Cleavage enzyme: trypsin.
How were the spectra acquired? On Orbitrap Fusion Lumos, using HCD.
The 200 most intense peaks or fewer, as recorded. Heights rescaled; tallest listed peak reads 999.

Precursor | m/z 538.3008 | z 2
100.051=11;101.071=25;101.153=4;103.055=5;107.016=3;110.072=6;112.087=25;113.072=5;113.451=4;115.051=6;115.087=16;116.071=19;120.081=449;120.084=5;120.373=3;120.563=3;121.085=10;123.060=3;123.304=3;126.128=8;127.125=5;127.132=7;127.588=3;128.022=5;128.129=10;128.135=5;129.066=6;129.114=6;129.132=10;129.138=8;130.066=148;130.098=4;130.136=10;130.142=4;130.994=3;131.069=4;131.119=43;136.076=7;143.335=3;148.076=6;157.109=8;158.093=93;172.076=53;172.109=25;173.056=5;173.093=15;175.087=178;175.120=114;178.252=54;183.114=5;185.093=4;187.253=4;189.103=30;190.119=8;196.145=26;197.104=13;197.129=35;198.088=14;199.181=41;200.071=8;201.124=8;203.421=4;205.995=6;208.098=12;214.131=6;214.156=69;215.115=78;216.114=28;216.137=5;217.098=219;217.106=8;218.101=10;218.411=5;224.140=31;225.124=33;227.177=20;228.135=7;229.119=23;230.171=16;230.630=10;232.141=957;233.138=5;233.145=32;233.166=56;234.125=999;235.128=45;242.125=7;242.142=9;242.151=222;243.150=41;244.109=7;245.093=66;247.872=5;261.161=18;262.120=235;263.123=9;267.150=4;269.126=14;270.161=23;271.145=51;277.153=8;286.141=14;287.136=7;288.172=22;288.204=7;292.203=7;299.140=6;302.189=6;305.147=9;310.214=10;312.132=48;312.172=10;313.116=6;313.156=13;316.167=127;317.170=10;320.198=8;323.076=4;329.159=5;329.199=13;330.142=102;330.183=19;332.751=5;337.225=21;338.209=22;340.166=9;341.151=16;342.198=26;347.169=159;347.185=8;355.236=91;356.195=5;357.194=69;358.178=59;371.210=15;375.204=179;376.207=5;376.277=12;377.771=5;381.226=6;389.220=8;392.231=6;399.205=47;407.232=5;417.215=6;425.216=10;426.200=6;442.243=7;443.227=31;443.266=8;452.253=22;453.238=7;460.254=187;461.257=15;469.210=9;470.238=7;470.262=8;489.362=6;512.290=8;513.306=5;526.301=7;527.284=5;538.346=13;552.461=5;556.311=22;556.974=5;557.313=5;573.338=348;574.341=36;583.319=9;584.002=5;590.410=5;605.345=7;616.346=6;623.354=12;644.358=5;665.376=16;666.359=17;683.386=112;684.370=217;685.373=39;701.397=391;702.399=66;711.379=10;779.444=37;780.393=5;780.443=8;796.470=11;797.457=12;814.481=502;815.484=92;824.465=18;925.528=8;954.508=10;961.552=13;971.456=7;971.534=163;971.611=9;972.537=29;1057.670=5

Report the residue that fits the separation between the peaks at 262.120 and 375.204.
Difference 113.084, in line with leucine or isoleucine (L/I) (residue mass 113.084).

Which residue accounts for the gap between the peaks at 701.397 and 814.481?
The spacing comes out at 113.084. That corresponds to leucine or isoleucine (L/I), residue mass 113.084.

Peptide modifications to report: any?
No, none to report.

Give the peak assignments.
- 101.071: imm. Q
- 112.087: imm. R-NH3
- 120.081: imm. F
- 126.128: reporter
- 127.125: reporter
- 127.132: reporter
- 128.129: reporter
- 128.135: reporter
- 129.114: imm. R
- 129.132: reporter
- 129.138: reporter
- 130.136: reporter
- 130.142: reporter
- 157.109: y_1-H2O
- 158.093: y_1-NH3
- 173.056: int(DG)
- 175.120: y_1
- 199.181: int(LI-CO)
- 201.124: int(ID-CO)
- 214.131: y_2-H2O
- 214.156: int(LQ-CO)
- 215.115: y_2-NH3
- 227.177: int(LI)
- 229.119: int(ID)
- 230.630: y_4^2+
- 232.141: y_2
- 233.145: y_2 isotope
- 233.166: int(FL-CO)
- 234.125: a_2
- 235.128: a_2 isotope
- 242.151: int(LQ)
- 244.109: b_2-H2O
- 245.093: b_2-NH3
- 261.161: int(FL)
- 262.120: b_2
- 263.123: b_2 isotope
- 286.141: int(IDG)
- 329.159: y_3-H2O
- 330.142: y_3-NH3
- 342.198: y_6-H2O^2+
- 347.169: y_3
- 355.236: int(LQL)
- 357.194: b_3-H2O
- 358.178: b_3-NH3
- 375.204: b_3
- 376.207: b_3 isotope
- 389.220: int(FLQ)
- 442.243: y_4-H2O
- 443.227: y_4-NH3
- 460.254: y_4
- 461.257: y_4 isotope
- 470.262: int(QLID)
- 556.311: y_5-NH3
- 557.313: y_5-NH3 isotope
- 573.338: y_5
- 574.341: y_5 isotope
- 616.346: b_5
- 683.386: y_6-H2O
- 684.370: y_6-NH3
- 685.373: y_6-NH3 isotope
- 701.397: y_6
- 702.399: y_6 isotope
- 796.470: y_7-H2O
- 797.457: y_7-NH3
- 814.481: y_7
- 815.484: y_7 isotope
- 961.552: y_8

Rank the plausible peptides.
NFLQLIDGR
Confidence: 0.99

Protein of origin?
uroporphyrinogen-III C-methyltransferase (Dhaf_3353, B8G2M1), residues 447 to 455.

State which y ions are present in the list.
y1, y2, y3, y4, y5, y6, y7 and y8.